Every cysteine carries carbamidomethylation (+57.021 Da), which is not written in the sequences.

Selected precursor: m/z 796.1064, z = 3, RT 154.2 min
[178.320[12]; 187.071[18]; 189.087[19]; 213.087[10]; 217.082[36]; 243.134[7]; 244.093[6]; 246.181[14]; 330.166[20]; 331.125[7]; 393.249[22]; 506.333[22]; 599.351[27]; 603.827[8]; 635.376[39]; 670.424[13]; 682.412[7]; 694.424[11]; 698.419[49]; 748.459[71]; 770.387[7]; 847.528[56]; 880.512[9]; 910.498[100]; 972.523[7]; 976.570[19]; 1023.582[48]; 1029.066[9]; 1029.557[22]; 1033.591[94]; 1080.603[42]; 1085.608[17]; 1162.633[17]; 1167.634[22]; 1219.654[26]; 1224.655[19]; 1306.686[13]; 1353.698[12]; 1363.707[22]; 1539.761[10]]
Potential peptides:
* SELIRVPDIGSGEGEVIELFVK (90%)
Molecular formula: C107H176N26O35
Intensity explained: 94%
Bonds covered: 18 of 21
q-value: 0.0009
Residues the ladder does not order: S1-E2, P7-D8, V21-K22
Peak labels:
187.071: internal GE
189.087: a2
213.087: internal PD
217.082: b2
243.134: internal EL
244.093: internal GEG
246.181: y2
330.166: b3
331.125: internal GSGE
393.249: y3
506.333: y4
599.351: b5
603.827: b12-H2O²⁺
635.376: y5
670.424: a6
698.419: b6
748.459: y6
770.387: b15²⁺
847.528: y7
910.498: b8
972.523: y18²⁺
976.570: y8
1023.582: b9
1029.066: y19²⁺
1033.591: y9
1080.603: b10
1085.608: y20²⁺
1162.633: y10
1167.634: b11
1219.654: y11
1224.655: b12
1306.686: y12
1353.698: b13
1363.707: y13
1539.761: b15

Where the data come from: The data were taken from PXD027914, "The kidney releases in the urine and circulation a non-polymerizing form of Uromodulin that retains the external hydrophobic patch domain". Conditions of this sample: organism: Homo sapiens; method: Orbitrap Fusion Lumos, trypsin digest, EThcD. The peptides result from digestion with trypsin. Precursors were fragmented using HCD.